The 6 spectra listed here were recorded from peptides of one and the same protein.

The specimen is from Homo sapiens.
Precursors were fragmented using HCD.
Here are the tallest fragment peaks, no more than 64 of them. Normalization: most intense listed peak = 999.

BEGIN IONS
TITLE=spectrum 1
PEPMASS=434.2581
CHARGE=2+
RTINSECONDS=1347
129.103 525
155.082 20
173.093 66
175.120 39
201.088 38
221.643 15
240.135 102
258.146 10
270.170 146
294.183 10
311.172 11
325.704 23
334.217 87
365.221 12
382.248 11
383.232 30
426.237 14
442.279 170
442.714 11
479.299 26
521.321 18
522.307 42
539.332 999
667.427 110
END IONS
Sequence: AEKPPVAR
Conf.: near certain
Fragment matches: a2 (173.093), y1 (175.120), b2 (201.088), y4(2+) (221.643), internal EK-H2O (240.135), internal EK (258.146), y5(2+) (270.170), internal PPV (294.183), b3-H2O (311.172), y6-NH3(2+) (325.704), y6(2+) (334.217), internal PPVA (365.221), b4 (426.237), y4 (442.279), y5-NH3 (522.307), y5 (539.332), y6 (667.427)

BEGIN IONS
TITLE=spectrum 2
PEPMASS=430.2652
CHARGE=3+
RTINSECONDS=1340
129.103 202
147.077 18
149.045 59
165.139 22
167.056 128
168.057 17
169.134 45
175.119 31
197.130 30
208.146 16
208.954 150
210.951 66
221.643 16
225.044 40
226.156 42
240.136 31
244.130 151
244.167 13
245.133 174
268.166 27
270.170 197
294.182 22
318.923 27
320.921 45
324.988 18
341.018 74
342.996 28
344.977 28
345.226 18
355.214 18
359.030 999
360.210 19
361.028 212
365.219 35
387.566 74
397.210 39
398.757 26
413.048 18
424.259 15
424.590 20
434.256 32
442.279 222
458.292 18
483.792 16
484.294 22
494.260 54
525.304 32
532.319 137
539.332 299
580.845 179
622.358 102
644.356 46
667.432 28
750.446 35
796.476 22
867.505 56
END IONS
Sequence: KPPVAEKPPVAR
Conf.: near certain
Fragment matches: y1 (175.119), b2-H2O (208.146), y4(2+) (221.643), b2 (226.156), internal PVA (268.166), y5(2+) (270.170), internal PPV (294.182), y3 (345.226), y10(3+) (355.214), internal PPVA (365.219), y11(3+) (387.566), internal PVAE (397.210), b8(2+) (424.259), parent-NH3(3+) (424.590), y8(2+) (434.256), y4 (442.279), y9(2+) (483.792), internal PPVAE (494.260), internal PVAEK (525.304), y10(2+) (532.319), y5 (539.332), y11(2+) (580.845), b6 (622.358), y6 (667.432), b7 (750.446), y7 (796.476), y8 (867.505)

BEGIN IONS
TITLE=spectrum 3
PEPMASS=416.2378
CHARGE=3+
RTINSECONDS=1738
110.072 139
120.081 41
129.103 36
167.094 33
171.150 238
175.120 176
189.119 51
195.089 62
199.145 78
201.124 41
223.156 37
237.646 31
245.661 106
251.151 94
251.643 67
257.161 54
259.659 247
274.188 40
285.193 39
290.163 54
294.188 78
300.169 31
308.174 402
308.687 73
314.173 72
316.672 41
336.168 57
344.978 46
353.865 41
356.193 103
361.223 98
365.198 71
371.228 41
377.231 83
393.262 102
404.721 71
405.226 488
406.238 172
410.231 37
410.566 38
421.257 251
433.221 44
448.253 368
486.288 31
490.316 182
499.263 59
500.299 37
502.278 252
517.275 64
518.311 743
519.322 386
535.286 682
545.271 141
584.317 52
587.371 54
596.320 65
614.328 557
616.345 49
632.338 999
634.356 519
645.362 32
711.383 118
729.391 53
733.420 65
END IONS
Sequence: LGHLPPPSSSVR
Conf.: near certain
Fragment matches: imm. H (110.072), internal GH-CO (167.094), y1 (175.120), internal GH (195.089), internal HL-CO (223.156), internal HL (251.151), y2-NH3 (257.161), b5(2+) (259.659), y2 (274.188), b3-H2O (290.163), b3 (308.174), y6(2+) (316.672), y7-H2O(2+) (356.193), y3 (361.223), y7(2+) (365.198), a4 (393.262), y8-H2O(2+) (404.721), internal GHLP (405.226), parent-H2O(3+) (410.231), parent-H2O(3+)+i (410.566), b4 (421.257), y4 (448.253), a5 (490.316), b5-H2O (500.299), y5-H2O (517.275), b5 (518.311), y5 (535.286), y6-H2O (614.328), y6 (632.338), y7-H2O (711.383), y7 (729.391)

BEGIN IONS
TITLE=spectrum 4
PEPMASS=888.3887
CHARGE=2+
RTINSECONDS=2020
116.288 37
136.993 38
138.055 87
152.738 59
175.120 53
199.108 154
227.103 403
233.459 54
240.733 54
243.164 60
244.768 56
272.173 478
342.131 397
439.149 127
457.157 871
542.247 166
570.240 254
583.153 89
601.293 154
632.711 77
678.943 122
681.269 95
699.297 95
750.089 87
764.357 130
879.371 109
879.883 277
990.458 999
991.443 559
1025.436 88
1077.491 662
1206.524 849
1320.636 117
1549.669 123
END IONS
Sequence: PEDDIESPEYAEEPR
Conf.: near certain
Fragment matches: y1 (175.120), a2 (199.108), b2 (227.103), y2 (272.173), b3 (342.131), b4-H2O (439.149), b4 (457.157), a5 (542.247), b5 (570.240), y5 (601.293), b6-H2O (681.269), b6 (699.297), y6 (764.357), parent-H2O(2+) (879.371), parent-NH3(2+) (879.883), y8 (990.458), y9 (1077.491), y10 (1206.524), y13 (1549.669)

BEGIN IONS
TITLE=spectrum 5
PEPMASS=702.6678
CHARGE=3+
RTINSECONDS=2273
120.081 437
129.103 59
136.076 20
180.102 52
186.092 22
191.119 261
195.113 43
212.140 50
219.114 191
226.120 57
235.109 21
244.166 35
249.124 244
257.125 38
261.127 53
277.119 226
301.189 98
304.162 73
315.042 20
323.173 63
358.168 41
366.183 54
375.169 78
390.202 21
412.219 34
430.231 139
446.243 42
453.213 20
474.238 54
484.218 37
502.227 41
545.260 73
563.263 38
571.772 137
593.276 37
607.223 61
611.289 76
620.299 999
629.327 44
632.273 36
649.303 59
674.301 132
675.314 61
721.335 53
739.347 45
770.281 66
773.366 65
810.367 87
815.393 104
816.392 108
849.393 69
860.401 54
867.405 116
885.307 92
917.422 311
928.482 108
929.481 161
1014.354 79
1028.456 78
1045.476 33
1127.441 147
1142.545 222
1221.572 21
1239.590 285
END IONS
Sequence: AFFSGTQQPPQGSVEDEGPK
Conf.: near certain
Fragment matches: imm. F (120.081), y1-H2O (129.103), a2 (191.119), internal PP (195.113), b2 (219.114), internal QP (226.120), internal FS (235.109), y2 (244.166), internal QQ (257.125), y3 (301.189), internal QPP (323.173), b3 (366.183), y4-H2O (412.219), y4 (430.231), b4 (453.213), y5 (545.260), y11-NH3(2+) (563.263), y11(2+) (571.772), b6-H2O (593.276), b6 (611.289), y12(2+) (620.299), y6 (674.301), y13-H2O(2+) (675.314), b7-H2O (721.335), b7 (739.347), y7 (773.366), b8-H2O (849.393), y8 (860.401), b8 (867.405), y9 (917.422), y10-NH3 (1028.456), y10 (1045.476), y11 (1142.545), y12-H2O (1221.572), y12 (1239.590)

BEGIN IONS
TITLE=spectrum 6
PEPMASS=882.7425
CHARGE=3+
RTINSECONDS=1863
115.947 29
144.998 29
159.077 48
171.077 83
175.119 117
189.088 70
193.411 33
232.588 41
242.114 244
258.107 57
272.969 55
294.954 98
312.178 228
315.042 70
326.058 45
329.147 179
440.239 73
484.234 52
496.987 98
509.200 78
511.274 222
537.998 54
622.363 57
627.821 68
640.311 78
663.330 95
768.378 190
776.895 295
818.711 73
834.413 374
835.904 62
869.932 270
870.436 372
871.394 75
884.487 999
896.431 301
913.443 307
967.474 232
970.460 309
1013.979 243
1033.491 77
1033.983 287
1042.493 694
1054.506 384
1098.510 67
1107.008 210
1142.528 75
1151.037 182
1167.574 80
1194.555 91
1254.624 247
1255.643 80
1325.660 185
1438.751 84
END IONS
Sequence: ASTSSEGSNSADNIASLSAQQEAQHR
Conf.: near certain
Fragment matches: b2 (159.077), internal ST-H2O (171.077), y1 (175.119), internal ST (189.088), b3-H2O (242.114), internal QE (258.107), y2 (312.178), b4-H2O (329.147), y3 (440.239), y8(2+) (484.234), y4 (511.274), y11(2+) (627.821), y5 (640.311), y12(2+) (663.330), y6 (768.378), y14(2+) (776.895), y15(2+) (834.413), y16(2+) (869.932), y16(2+)+i (870.436), y7 (896.431), y17(2+) (913.443), y8 (967.474), y18(2+) (970.460), y19(2+) (1013.979), y20-H2O(2+) (1033.491), y20-NH3(2+) (1033.983), y20(2+) (1042.493), y9 (1054.506), y21-NH3(2+) (1098.510), y21(2+) (1107.008), y10 (1167.574), y11 (1254.624), y12 (1325.660), y13 (1438.751)

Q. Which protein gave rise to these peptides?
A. NHS-like protein 2 (NHSL2, Q5HYW2).

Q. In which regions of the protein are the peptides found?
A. ASTSSEGSNSADNIASLSAQQEAQHR (527-552), LGHLPPPSSSVR (732-743), PEDDIESPEYAEEPR (841-855), KPPVAEKPPVAR (868-879), AEKPPVAR (872-879), AFFSGTQQPPQGSVEDEGPK (958-977).

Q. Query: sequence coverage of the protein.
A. 7% of the protein: 85 of 1225 residues.